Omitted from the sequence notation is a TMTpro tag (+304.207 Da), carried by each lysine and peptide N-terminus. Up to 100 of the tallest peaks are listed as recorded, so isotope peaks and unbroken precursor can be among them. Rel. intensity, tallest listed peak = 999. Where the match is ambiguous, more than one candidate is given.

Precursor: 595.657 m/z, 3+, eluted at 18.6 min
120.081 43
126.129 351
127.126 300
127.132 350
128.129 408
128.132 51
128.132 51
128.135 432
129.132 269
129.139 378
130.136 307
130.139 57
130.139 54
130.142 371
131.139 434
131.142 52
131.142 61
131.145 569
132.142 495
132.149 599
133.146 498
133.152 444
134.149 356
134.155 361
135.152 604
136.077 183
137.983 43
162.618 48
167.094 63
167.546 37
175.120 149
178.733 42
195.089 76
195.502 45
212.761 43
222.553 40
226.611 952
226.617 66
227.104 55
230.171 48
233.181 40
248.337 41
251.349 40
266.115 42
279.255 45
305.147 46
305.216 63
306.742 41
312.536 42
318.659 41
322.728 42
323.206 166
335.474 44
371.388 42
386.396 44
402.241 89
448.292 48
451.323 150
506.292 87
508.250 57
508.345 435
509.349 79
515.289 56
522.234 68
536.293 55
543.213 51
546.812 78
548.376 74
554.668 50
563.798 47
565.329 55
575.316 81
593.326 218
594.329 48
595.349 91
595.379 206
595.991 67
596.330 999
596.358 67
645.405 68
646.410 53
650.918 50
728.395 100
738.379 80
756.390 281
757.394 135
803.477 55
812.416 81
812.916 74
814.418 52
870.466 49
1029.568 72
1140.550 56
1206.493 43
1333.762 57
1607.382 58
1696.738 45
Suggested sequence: NSSYPETGHGK
How sure: secure
Elemental formula: C65[13C]14H123N17[15N]4O25; Calculated mass: 1783.9350 Da; Protein match: Cyclin-dependent kinase 17 (Cdk17, Q8K0D0)
Peak annotations:
  126.13 tag reporter
  127.13 tag reporter
  127.13 tag reporter
  128.13 tag reporter
  128.13 tag reporter
  128.13 tag reporter
  128.14 tag reporter
  129.13 tag reporter
  129.14 tag reporter
  130.14 tag reporter
  130.14 tag reporter
  130.14 tag reporter
  130.14 tag reporter
  131.14 tag reporter
  131.14 tag reporter
  131.14 tag reporter
  131.15 tag reporter
  132.14 tag reporter
  132.15 tag reporter
  133.15 tag reporter
  133.15 tag reporter
  134.15 tag reporter
  134.16 tag reporter
  135.15 tag reporter
  136.08 immonium Y
  305.22 cleaved tag
  323.21 y3(2+)
  402.24 y5(2+)
  451.32 y1
  506.29 b2
  508.35 y2
  509.35 y2 M+1
  515.29 y7(2+)
  522.23 internal-PETGH
  565.33 a3
  575.32 b3-H2O
  593.33 b3
  594.33 b3 M+1
  645.41 y3
  646.41 y3 M+1
  728.40 a4
  738.38 b4-H2O
  756.39 b4
  757.39 b4 M+1
  803.48 y5
  1029.57 y7
  1140.55 b8

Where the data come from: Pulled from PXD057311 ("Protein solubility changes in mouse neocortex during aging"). Sample organism: Mus musculus. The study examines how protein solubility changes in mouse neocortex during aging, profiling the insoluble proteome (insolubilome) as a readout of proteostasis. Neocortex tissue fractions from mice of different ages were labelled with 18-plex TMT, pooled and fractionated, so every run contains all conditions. Sample conditions: run type: fraction series; material: neocortex; fraction: basic pH fraction 64. Proteins were proteolysed with trypsin. MS2 spectra: HCD, acquired on Orbitrap Exploris 480.